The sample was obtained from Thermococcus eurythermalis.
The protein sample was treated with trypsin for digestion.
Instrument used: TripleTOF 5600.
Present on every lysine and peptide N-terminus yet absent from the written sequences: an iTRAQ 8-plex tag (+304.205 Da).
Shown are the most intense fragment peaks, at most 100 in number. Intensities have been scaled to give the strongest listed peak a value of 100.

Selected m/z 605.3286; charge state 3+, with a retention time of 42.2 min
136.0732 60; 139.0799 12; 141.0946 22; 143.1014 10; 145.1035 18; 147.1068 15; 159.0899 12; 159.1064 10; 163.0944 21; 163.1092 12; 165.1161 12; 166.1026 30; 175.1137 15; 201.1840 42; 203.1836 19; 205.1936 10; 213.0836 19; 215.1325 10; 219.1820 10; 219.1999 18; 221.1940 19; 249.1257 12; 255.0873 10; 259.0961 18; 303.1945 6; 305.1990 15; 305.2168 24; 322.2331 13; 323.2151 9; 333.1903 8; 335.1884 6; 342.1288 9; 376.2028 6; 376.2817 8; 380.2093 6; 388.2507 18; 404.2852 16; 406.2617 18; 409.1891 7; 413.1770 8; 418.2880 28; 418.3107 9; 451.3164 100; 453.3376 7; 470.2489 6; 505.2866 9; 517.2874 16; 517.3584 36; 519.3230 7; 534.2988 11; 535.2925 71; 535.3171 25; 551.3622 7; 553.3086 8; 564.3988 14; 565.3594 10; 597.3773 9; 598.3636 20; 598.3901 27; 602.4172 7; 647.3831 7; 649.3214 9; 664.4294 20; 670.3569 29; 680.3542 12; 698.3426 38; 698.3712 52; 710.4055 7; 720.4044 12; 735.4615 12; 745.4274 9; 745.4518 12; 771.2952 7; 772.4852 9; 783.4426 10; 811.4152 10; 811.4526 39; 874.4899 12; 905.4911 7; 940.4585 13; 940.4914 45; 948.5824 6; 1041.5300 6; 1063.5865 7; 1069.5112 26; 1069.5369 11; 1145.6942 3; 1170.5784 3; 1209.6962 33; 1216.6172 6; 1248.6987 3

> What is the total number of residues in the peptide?
A total of 9 residues.

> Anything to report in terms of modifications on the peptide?
No modifications to list.

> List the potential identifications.
TEYLEEFFK (secure, 99%)

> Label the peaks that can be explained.
* 136.0732 = Y immonium
* 406.2617 = b1
* 451.3164 = y1
* 470.2489 = y8 3+
* 517.2874 = b2-H2O
* 535.2925 = b2
* 598.3901 = y2
* 680.3542 = b3-H2O
* 698.3712 = b3
* 745.4518 = y3
* 811.4526 = b4
* 874.4899 = y4
* 940.4914 = b5
* 1069.5369 = b6
* 1216.6172 = b7